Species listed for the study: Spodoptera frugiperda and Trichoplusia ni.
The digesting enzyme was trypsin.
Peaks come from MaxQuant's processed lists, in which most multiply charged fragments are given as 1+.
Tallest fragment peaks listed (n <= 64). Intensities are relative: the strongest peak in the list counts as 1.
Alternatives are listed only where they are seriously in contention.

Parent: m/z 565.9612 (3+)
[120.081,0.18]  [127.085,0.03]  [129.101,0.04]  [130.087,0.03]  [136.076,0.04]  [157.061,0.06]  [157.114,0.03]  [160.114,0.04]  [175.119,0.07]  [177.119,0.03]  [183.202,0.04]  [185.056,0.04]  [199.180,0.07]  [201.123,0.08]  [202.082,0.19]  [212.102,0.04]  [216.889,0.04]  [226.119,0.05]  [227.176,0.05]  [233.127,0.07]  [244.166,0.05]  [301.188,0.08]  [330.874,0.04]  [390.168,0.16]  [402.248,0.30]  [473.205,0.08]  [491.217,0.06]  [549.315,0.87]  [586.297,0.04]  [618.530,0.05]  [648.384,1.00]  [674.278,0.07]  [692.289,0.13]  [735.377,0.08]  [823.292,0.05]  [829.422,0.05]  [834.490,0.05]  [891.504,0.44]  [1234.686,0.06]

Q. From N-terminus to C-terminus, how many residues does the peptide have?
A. It contains 15 residues.

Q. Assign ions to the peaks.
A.
y1 +R	175.119
y3 +LN	402.248
y4 +F	549.315
y5 +V	648.384
y7 +SV	834.490
y8 +G	891.504
y11 +ETI	1234.686
b2 +SN	202.082
b6	692.289
b2-NH3	185.056
b6-H2O	674.278
int NP	212.102
int PYE	390.168
int PYET	491.217
immonium F	120.081
immonium Y	136.076

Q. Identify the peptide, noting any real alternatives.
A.
  SNPYETIGSVVFLNR: very high, 99%

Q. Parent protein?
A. Cap-specific mRNA (nucleoside-2'-O-)-methyltransferase 1 (LOC113498702, A0A7E5W1W8, Trichoplusia ni), residues 297 to 311.